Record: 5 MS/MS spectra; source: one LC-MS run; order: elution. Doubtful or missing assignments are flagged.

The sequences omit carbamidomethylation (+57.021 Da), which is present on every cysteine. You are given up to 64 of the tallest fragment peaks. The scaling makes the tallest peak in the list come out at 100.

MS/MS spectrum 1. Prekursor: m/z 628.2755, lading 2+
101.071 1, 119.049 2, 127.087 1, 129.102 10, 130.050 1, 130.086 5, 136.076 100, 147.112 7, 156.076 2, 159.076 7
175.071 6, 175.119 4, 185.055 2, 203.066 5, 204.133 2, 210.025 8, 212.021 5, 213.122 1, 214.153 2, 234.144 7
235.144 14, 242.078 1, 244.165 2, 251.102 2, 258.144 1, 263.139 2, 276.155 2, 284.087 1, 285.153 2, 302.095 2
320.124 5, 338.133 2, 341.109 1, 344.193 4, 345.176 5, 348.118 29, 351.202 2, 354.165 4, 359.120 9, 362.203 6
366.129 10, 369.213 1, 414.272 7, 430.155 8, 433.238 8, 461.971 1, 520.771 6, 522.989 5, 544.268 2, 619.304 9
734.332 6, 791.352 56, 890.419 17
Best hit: unknown

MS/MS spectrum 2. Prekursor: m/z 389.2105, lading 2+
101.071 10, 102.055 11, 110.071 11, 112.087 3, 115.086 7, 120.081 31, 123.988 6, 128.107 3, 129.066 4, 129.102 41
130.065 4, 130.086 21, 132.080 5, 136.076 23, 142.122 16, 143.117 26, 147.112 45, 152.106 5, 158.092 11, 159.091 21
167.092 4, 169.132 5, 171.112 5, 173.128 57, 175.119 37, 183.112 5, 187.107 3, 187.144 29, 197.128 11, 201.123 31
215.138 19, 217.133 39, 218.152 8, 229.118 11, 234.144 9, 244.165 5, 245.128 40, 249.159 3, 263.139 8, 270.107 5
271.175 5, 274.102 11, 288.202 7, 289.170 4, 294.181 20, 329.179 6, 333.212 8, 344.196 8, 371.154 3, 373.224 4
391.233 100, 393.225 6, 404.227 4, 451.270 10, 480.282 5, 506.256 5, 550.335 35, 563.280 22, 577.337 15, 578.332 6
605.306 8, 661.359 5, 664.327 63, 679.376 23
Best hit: ITGDPFK
Est. probability: 0.95
Modified residues: none
Chemical formula: C36H56N8O11
Calculated mass: 776.4069 Da
Protein match: Far upstream element (FUSE) binding protein 3 (Fubp3, Q3TIX6)
Protein positions: 214-220
Species: Mus musculus
Peak identities: y1 147.112 | y2 294.181 | y3 391.233 | y4 506.256 | y5 563.280 | y6 664.327 | b2 215.138 | y1-H2O 129.102 | y1-NH3 130.086 | y3-H2O 373.224 | b2-H2O 197.128 | a2 187.144 | a3 244.165 | internal GDP 270.107 | internal TGD 274.102 | internal TGDP 371.154 | Imm-F 120.081

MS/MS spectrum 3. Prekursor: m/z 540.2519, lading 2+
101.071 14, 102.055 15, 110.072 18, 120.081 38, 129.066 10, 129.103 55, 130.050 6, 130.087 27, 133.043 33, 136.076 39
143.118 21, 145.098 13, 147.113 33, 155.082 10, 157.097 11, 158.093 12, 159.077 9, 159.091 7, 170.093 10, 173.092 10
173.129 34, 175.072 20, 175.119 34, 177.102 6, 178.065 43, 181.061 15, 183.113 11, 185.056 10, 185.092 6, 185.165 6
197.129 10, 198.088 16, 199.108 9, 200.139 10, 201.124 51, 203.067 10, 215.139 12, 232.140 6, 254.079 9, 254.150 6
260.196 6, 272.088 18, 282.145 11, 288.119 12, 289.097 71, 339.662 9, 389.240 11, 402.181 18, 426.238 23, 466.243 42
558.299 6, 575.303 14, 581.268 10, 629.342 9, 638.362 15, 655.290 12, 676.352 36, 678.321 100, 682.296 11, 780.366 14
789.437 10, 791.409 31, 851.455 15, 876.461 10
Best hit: CQLPDGSFR
Est. probability: 0.75
Alternatives: something unlisted [0.25]
Peak identities: y1 175.119 | y4 466.243 | y5 581.268 | y6 678.321 | y6²⁺ 339.662 | y7 791.409 | b2 289.097 | b3 402.181 | y1-NH3 158.093 | a1 133.043 | Imm-Q 101.071 | Imm-F 120.081

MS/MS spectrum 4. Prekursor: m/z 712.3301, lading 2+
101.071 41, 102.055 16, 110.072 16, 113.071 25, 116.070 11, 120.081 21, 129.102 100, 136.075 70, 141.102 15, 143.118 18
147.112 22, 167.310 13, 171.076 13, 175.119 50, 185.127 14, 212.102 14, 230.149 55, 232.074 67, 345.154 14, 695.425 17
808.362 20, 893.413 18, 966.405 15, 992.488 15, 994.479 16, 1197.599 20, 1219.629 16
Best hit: unidentified

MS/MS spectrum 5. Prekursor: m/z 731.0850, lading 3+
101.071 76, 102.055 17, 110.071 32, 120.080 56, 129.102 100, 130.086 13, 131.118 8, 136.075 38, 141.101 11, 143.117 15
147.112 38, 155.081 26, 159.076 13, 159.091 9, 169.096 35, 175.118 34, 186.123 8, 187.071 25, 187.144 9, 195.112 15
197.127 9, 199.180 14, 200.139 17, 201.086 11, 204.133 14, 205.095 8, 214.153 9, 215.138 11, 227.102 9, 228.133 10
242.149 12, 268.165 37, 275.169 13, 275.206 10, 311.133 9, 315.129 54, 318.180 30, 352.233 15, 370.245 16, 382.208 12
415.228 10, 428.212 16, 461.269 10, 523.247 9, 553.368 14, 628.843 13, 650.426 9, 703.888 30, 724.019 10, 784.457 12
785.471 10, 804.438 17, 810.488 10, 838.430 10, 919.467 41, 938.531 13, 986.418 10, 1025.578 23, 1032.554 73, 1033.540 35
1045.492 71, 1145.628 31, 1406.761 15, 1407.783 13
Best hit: no peptide assigned
A peptide near this m/z would explain some peaks: DAQLLDTLEGEKK (2+), giving y1 147.112 | b2 187.071 | y2 275.206 | b3 315.129 | b4 428.212 | y4 461.269 | y8 919.467 | y9 1032.554

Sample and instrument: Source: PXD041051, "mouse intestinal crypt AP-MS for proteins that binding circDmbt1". Biological source: Mus musculus. The sample: material: intestinal crypt protein extract; treatment: circDmbt1 RNA probe pull-down; extract: biotin RNA probe pull-down eluate. Cleavage enzyme: trypsin. Peptides were fragmented with HCD and the spectra were recorded on Q Exactive.